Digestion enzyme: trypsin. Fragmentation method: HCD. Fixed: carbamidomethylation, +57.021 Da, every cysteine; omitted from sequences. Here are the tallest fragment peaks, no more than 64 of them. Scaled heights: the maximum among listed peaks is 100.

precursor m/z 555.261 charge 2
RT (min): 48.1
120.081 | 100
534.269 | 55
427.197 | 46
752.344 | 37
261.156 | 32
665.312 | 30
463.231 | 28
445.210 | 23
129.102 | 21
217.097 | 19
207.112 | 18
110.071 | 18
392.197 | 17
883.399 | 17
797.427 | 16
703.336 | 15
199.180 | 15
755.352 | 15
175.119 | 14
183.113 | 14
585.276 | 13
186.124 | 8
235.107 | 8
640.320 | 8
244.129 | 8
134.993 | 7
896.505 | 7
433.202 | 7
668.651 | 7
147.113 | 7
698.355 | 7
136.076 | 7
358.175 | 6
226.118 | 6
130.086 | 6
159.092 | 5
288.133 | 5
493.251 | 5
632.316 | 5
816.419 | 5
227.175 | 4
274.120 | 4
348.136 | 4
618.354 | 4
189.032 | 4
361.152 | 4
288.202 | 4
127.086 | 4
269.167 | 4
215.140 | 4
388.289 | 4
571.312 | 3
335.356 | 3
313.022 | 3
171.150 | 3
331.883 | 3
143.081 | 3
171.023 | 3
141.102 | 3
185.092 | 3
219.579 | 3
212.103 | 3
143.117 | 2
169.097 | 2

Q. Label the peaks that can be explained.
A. 120.081 immonium F, 129.102 y1-H2O+, 130.086 y1-NH3+, 143.081 internal-AA, 147.113 y1+, 183.113 a2+, 207.112 internal-FS-CO, 217.097 internal-FS-H2O, 235.107 internal-FS, 244.129 y2-NH3+, 261.156 y2+, 274.120 internal-MAA, 358.175 b3+, 361.152 internal-SMAA, 392.197 y3+, 427.197 b4-H2O+, 445.210 b4+, 463.231 y4+, 534.269 y5+, 665.312 y6+, 752.344 y7+

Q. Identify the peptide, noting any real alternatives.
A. [Gln->pyro-Glu]-QVFSMAAMNK (confidence 0.99)

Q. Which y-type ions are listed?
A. y1, y2, y3, y4, y5, y6 and y7.